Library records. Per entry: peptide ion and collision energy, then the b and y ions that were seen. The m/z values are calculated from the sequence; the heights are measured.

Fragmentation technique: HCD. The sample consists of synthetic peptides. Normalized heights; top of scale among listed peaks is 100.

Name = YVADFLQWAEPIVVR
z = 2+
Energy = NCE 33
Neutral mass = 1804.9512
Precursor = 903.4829
|mz|Height|label|
|---|---|---|
|175.119|33|y1|
|263.139|52|b2|
|274.187|21|y2|
|334.176|7|b3|
|373.256|12|y3|
|449.203|24|b4|
|486.340|2|y4|
|583.393|93|y5|
|596.271|10|b5|
|709.356|6|b6|
|712.435|36|y6|
|783.472|83|y7|
|837.414|3|b7|
|969.552|100|y8|
|1023.493|2|b8|
|1094.531|2|b9|
|1097.610|62|y9|
|1210.694|32|y10|
|1357.763|13|y11|
|1472.790|9|y12|
|1543.827|13|y13|
$$$$

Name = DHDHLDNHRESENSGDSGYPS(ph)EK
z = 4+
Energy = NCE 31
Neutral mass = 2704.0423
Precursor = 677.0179
|mz|Height|label|
|---|---|---|
|127.050|6|b2^2|
|147.113|23|y1|
|253.093|49|b2|
|270.607|16|y4^2|
|368.120|21|b3|
|495.875|11|b12^3|
|505.179|10|b4|
|533.889|33|b13^3|
|540.207|51|y4|
|562.900|12|b14^3|
|581.907|23|b15^3|
|618.263|10|b5|
|620.246|90|y16^3|
|649.260|15|b17^3|
|733.290|30|b6|
|734.297|17|y19^3|
|743.309|64|b12^2|
|760.291|37|y6|
|800.330|100|b13^2|
|843.846|16|b14^2|
|847.333|39|b7|
|872.357|42|b15^2|
|929.870|79|b16^2|
|973.386|16|b17^2|
|984.392|14|b8|
|1001.897|83|b18^2|
|1019.372|11|y9|
$$$$

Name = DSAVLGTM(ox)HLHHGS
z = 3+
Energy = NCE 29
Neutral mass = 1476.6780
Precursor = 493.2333
|mz|Height|label|
|---|---|---|
|106.050|25|y1|
|163.071|1|y2|
|203.066|24|b2|
|274.103|19|b3|
|300.130|14|y3|
|373.172|13|b4|
|417.687|2|y7^2|
|437.189|6|y4|
|468.211|7|y8^2|
|486.256|3|b5|
|496.722|58|y9^2|
|521.255|25|b10^2|
|550.273|6|y5|
|553.264|100|y10^2|
|602.798|47|y11^2|
|638.317|45|y12^2|
|686.825|4|b13^2|
|992.437|5|y9|
|1105.521|2|y10|
$$$$

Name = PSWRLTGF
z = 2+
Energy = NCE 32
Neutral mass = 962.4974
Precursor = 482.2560
|mz|Height|label|
|---|---|---|
|166.086|28|y1|
|185.092|9|b2|
|223.108|7|y2|
|264.140|2|b4^2|
|320.682|1|b5^2|
|371.206|3|b6^2|
|399.716|4|b7^2|
|527.273|6|b4|
|593.341|7|y5|
|640.357|2|b5|
|741.404|4|b6|
|779.420|40|y6|
|798.426|13|b7|
|866.452|100|y7|
$$$$

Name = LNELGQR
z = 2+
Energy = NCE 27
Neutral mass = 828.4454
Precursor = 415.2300
|mz|Height|label|
|---|---|---|
|175.119|9|y1|
|228.134|43|b2|
|303.178|4|y2|
|357.177|22|b3|
|358.688|4|y6^2|
|360.199|100|y3|
|470.261|2|b4|
|473.283|58|y4|
|602.326|94|y5|
|716.369|67|y6|
$$$$

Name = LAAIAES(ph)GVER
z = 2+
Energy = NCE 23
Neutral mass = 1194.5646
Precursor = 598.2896
|mz|Height|label|
|---|---|---|
|175.119|9|y1|
|185.128|39|b2|
|256.166|55|b3|
|304.162|8|y2|
|369.250|25|b4|
|414.168|5|y7^2|
|440.287|9|b5|
|460.251|4|y4|
|470.710|14|y8^2|
|506.229|41|y9^2|
|541.748|7|y10^2|
|569.329|5|b6|
|627.250|11|y5|
|756.292|21|y6|
|827.329|100|y7|
|940.414|31|y8|
|1011.451|34|y9|
|1021.460|4|b10|
|1082.488|8|y10|
$$$$